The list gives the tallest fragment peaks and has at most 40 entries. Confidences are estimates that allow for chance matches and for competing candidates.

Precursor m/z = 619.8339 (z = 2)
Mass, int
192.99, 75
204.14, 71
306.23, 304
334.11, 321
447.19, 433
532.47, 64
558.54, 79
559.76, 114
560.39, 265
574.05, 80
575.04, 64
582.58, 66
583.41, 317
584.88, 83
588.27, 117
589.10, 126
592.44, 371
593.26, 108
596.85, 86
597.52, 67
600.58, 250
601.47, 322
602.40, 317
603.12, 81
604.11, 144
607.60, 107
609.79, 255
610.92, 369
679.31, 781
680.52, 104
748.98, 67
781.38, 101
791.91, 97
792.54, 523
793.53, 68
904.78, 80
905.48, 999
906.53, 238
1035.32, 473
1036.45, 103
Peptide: [Carbamidomethyl]-YIIIGDM[Oxidation]GVGK
Estimated probability: 40%
Competing matches: anything else (60%)
Assigned peaks: {"y2": 204.14, "y7": 679.31, "y8": 792.54, "y9": 905.48, "b2": 334.11, "b3": 447.19, "b4": 560.39, "b9": 1035.32, "a1": 192.99, "a2": 306.23, "a4": 532.47, "precursor-H2O++": 610.92, "y8 iso1": 793.53, "y9 iso1": 906.53, "b9 iso1": 1036.45}

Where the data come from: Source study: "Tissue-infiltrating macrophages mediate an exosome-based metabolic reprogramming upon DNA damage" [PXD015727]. This sample is of Mus musculus origin. Sample details: run type: fraction series; material: bone marrow-derived macrophage conditioned medium; medium: serum-free medium; time: 24 hours culture; extract: SDS-PAGE gel slices, in-gel trypsin digest. The protease here was trypsin. The data come from LTQ Orbitrap. Fragment m/z values are accurate only to about 0.5.